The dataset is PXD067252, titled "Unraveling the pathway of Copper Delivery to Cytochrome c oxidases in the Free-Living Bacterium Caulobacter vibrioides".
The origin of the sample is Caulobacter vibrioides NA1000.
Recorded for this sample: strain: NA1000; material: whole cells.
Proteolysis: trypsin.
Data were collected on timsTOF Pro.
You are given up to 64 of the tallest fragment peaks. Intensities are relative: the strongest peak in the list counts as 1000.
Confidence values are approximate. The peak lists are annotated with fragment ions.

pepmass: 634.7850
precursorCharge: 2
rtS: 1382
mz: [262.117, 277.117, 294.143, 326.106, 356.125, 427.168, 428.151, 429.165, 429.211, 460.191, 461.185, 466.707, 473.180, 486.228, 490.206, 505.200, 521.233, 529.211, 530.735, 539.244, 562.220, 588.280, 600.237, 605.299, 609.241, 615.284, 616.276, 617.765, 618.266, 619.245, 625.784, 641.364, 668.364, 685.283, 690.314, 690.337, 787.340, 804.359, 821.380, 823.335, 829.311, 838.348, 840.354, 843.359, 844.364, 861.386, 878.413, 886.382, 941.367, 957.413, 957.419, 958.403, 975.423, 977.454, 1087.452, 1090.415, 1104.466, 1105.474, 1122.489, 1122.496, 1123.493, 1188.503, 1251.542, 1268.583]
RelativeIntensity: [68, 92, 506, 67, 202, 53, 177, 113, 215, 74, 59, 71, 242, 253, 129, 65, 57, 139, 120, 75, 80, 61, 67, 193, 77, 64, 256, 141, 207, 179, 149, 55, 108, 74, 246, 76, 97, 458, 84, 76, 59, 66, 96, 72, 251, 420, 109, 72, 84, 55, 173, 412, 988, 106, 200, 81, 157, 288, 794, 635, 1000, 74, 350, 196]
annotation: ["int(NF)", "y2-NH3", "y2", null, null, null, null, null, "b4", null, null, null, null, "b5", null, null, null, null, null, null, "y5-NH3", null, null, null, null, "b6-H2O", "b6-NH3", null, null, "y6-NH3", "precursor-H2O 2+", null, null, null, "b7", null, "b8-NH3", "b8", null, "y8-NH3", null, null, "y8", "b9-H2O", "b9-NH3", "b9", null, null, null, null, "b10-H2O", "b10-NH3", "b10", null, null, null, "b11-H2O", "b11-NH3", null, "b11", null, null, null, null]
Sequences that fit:
#1 KGNEGFGNGNFQ, probability 0.99
Modified residues: none; Formula: C54H77N17O19; Calculated mass: 1267.5582 Da; Share of listed intensity explained: 51%; Measured neutral mass: 1267.555 Da; Termini: one end was not made by the enzyme; Residues whose order the peaks leave open: K1-E4, F6-G7